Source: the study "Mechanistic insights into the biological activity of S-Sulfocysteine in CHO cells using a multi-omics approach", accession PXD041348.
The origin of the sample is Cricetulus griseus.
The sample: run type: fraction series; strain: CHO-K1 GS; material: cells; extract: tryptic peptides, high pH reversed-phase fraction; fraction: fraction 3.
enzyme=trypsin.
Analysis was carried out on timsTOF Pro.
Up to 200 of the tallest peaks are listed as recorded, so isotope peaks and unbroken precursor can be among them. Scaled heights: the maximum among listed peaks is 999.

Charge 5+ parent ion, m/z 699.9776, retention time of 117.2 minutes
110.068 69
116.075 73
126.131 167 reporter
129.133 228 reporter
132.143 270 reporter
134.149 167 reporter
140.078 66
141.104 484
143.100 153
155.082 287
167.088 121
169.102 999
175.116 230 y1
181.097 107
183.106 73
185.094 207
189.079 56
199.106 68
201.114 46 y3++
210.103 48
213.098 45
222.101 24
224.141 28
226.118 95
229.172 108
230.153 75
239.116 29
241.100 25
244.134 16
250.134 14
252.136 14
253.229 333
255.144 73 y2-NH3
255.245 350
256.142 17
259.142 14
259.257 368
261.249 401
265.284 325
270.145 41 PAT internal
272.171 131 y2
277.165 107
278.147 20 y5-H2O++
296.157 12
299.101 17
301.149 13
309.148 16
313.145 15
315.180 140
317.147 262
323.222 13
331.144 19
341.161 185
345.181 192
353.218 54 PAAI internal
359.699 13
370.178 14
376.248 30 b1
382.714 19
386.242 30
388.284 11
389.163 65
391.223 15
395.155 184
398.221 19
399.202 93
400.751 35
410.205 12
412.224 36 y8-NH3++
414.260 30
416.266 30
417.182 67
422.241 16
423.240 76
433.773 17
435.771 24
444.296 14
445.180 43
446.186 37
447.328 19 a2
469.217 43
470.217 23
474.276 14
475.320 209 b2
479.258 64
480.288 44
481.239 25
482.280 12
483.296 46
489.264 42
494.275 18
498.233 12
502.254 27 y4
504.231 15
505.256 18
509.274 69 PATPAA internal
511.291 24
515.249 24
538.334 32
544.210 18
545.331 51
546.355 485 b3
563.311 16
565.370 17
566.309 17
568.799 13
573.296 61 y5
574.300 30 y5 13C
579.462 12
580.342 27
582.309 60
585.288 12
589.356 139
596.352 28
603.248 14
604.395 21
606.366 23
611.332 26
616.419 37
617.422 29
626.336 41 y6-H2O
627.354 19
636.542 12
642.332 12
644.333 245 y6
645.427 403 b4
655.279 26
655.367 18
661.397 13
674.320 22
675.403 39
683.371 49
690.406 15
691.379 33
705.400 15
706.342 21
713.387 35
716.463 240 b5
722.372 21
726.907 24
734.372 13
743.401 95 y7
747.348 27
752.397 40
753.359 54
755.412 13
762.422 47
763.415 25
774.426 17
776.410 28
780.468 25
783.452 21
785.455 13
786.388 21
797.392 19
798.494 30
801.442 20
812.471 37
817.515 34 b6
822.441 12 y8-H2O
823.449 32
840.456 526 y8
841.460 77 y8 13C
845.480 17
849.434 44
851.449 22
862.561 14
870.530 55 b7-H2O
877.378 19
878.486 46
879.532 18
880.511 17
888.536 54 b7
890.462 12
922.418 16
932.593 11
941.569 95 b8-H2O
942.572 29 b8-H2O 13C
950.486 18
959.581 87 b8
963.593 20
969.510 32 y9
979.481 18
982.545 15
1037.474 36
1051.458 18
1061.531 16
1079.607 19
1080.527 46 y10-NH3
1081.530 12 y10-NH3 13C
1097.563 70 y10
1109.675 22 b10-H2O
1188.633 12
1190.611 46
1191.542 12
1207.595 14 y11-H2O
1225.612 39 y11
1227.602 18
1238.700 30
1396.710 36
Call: (tmtpro)-AVAVATAAPATPAAISAATTTSAQQEPVAATEPR
Reliability: near certain, 99%
Modifications: a TMTpro tag on the N-terminus | Molecular formula: C144[13C]7H252N40[15N]2O52 | Calculated mass: 3494.8541 Da | Mass error: -0.7 ppm | Explained intensity: 33% | Backbone bonds with an ion: 19 of 33 | Precursor neutral mass: 3494.852 Da